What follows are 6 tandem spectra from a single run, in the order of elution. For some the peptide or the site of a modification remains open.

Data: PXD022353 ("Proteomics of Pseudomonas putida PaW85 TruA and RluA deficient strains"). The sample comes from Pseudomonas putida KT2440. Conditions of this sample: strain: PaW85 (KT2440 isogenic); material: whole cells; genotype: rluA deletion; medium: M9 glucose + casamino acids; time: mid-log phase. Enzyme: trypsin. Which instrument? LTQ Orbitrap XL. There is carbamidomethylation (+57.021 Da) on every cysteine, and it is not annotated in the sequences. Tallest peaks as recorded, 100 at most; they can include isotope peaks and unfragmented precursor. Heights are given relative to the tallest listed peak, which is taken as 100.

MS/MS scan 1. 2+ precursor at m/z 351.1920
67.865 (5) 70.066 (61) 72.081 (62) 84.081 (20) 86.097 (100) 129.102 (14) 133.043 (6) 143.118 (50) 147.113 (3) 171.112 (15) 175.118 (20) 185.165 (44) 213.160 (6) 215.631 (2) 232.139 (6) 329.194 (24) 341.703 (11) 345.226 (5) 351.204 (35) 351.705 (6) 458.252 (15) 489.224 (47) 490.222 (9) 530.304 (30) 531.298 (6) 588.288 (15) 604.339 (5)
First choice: LGAPMGR
Confidence in the match: low, 60%
Annotated peaks: 86.097 imm L/I, 70.066 imm P, 143.118 a2, 175.118 y1, 171.112 b2, 588.288 y6, 232.139 y2

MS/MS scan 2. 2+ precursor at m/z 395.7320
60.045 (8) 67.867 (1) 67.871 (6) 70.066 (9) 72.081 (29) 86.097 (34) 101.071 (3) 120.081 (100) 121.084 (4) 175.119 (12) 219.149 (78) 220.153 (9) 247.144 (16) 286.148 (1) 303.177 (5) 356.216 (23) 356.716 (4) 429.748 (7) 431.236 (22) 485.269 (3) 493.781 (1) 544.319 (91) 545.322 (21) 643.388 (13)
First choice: VFIQAGR
Confidence in the match: moderate, 75%
Annotated peaks: 120.081 imm F, 544.319 y5, 219.149 a2, 86.097 imm L/I, 72.081 imm V, 431.236 y4, 545.322 y5 13C, 247.144 b2, 175.119 y1, 220.153 a2 13C, 303.177 y3, 121.084 imm F 13C, 101.071 imm Q, 286.148 y3-NH3

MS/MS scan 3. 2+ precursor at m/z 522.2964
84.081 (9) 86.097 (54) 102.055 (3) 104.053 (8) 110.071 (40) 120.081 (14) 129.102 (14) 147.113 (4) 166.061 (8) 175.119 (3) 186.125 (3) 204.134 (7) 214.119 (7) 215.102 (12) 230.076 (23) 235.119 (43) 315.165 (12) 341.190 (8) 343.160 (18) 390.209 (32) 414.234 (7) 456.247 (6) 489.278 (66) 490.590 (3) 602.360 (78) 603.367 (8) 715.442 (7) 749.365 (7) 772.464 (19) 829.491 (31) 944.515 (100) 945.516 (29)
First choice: VDQVTVNLR
Confidence in the match: moderate, 80%
Annotated peaks: 944.515 y8, 602.360 y5, 86.097 imm L/I, 829.491 y7, 945.516 y8 13C, 343.160 b3, 315.165 a3, 215.102 b2, 603.367 y5 13C, 214.119 internal-VN, 414.234 internal-VTVN, 186.125 internal-VN-CO, 175.119 y1

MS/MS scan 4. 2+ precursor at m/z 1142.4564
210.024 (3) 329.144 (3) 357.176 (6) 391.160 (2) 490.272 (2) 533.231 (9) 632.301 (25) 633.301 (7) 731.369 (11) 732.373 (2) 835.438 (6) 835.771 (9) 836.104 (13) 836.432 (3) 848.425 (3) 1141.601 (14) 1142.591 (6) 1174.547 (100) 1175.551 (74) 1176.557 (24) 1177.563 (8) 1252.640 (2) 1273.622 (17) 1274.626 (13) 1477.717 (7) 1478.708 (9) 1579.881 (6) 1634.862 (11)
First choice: no peptide assigned

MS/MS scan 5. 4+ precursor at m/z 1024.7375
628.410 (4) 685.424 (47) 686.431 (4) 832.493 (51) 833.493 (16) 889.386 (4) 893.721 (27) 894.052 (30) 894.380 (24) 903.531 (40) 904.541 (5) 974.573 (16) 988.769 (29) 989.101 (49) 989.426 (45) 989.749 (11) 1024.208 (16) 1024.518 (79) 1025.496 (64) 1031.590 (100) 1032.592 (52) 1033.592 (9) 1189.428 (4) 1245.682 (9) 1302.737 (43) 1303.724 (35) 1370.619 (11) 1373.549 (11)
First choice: HSDTDM[Oxidation]SSAQEIAKFDAEKDNASADIGDVGAAFGPIAVTK
Confidence in the match: low, 60%
Annotated peaks: 1031.590 y11, 1032.592 y11 13C, 832.493 y8, 685.424 y7, 903.531 y9, 974.573 y10, 833.493 y8 13C, 1245.682 y13, 1033.592 y11 13C2, 904.541 y9 13C, 686.431 y7 13C, 628.410 y6

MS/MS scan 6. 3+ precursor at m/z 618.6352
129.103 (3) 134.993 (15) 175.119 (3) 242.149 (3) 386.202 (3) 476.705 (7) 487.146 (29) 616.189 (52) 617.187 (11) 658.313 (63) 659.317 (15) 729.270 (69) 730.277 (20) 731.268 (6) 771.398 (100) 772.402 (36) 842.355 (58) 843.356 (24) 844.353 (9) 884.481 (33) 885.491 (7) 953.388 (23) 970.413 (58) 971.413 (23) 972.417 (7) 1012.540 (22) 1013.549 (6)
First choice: no confident match